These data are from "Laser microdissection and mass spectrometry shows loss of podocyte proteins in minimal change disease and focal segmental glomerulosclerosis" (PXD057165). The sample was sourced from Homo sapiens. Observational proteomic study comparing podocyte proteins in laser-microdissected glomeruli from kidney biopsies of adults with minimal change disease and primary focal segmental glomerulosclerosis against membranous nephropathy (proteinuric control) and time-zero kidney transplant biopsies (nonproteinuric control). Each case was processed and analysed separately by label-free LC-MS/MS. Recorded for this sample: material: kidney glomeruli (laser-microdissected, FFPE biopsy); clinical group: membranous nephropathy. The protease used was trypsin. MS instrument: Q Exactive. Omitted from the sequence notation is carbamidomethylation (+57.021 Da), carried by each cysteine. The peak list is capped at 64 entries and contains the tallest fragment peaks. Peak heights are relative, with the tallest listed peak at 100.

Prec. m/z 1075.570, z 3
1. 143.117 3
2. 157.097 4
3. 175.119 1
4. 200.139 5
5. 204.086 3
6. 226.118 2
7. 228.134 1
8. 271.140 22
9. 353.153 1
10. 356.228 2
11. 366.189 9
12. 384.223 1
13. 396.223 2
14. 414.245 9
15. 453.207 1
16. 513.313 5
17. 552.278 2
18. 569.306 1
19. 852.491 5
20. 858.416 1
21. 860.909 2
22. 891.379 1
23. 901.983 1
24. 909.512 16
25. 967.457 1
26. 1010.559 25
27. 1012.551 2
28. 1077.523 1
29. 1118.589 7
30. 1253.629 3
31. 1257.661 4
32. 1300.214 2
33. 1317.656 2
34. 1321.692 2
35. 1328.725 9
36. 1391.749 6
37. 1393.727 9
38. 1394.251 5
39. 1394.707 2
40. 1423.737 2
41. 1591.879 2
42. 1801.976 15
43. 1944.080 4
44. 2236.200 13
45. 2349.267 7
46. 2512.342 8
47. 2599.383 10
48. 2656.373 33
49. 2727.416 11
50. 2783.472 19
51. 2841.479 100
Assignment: GVNIGGAGSYIYEK[Methyl]PLAEGPQVTGPIEVPAAR 0.85; or GVNIGGAGSYIYE[Methyl]KPLAEGPQVTGPIEVPAAR 0.05
Calculated mass: 3223.6877 Da; Matched intensity: 81%; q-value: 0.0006; Organism: Homo sapiens; Measured neutral mass: 3223.688 Da
Peak assignments for the first candidate:
m/z 175.119: y1
m/z 414.245: y4
m/z 513.313: y5
m/z 852.491: y8
m/z 909.512: y9
m/z 1010.559: y10
m/z 1391.749: y14
m/z 1801.976: y18
m/z 1944.080: y19
m/z 2236.200: y21
m/z 1118.589: y21^2
m/z 2349.267: y22
m/z 2512.342: y23
m/z 2599.383: y24
m/z 1300.214: y24^2
m/z 2656.373: y25
m/z 1328.725: y25^2
m/z 2727.416: y26
m/z 2841.479: y28
m/z 157.097: b2
m/z 271.140: b3
m/z 384.223: b4
m/z 569.306: b7
m/z 1423.737: b14
m/z 552.278: b7-17
m/z 858.416: b10-18
m/z 356.228: a4
m/z 200.139: internal NI-28
m/z 226.118: internal PQ
m/z 228.134: internal NI